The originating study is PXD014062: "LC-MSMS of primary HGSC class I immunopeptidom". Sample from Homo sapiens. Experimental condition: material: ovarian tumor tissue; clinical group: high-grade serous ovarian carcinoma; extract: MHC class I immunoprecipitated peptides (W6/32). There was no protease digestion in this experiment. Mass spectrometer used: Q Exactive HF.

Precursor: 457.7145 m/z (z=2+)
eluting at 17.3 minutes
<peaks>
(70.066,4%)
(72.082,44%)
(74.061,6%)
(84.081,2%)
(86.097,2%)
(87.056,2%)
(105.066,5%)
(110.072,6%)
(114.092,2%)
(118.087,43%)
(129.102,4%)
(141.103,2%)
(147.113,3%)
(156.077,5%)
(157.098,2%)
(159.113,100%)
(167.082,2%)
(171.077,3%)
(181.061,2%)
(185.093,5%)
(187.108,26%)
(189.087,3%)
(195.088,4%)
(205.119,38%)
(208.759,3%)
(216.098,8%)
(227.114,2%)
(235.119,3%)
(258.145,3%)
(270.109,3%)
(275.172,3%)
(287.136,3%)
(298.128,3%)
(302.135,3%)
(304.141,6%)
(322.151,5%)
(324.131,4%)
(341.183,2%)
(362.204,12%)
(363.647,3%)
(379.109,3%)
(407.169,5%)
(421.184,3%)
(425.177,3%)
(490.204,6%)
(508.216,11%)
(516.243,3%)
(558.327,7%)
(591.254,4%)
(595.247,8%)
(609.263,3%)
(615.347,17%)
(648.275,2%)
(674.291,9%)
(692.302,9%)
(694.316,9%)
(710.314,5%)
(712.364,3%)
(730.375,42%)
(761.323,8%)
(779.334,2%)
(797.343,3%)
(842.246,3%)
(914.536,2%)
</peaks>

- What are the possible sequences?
  SPHGETTSV
Probability correct: 0.99

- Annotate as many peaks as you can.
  {"70.066": "Imm-P", "72.082": "Imm-V", "74.061": "Imm-T", "110.072": "Imm-H", "118.087": "y1", "157.098": "a2", "167.082": "b2-18", "171.077": "internal-TS-18", "185.093": "b2", "187.108": "y2-18", "189.087": "internal-TS", "195.088": "internal-HG", "205.119": "y2", "235.119": "internal-PH", "304.141": "b3-18", "322.151": "b3", "324.131": "internal-HGE", "421.184": "internal-PHGE", "425.177": "internal-HGET", "490.204": "b5-18", "508.216": "b5", "591.254": "b6-18", "609.263": "b6", "692.302": "b7-18", "710.314": "b7", "779.334": "b8-18", "797.343": "b8"}

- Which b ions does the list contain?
  b2, b3, b5, b6, b7 and b8.